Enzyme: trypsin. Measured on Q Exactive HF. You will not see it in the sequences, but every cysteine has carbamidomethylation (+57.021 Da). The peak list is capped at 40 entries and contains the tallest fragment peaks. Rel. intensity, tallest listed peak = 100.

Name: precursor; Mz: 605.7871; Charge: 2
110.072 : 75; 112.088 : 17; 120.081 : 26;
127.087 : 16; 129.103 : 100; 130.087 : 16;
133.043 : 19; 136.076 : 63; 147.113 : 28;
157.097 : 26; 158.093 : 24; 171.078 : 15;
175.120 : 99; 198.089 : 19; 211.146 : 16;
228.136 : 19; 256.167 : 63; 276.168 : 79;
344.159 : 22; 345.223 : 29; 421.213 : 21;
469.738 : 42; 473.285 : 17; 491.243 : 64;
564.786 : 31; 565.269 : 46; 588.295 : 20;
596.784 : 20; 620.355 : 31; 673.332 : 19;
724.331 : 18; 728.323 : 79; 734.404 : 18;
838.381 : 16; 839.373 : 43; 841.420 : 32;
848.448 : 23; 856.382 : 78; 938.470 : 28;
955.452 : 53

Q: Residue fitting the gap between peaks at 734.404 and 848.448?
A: A difference of 114.044 is observed; it matches asparagine (N), residue mass 114.043.

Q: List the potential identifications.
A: QSM(+15.99)NNFQGLR
Match probability: 99%

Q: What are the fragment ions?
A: 112.088 (R-NH3 immonium); 120.081 (F immonium); 158.093 (y1-NH3); 175.120 (y1); 198.089 (b2-H2O); 345.223 (y3); 473.285 (y4); 596.784 (prec-H2O++); 620.355 (y5); 734.404 (y6); 848.448 (y7)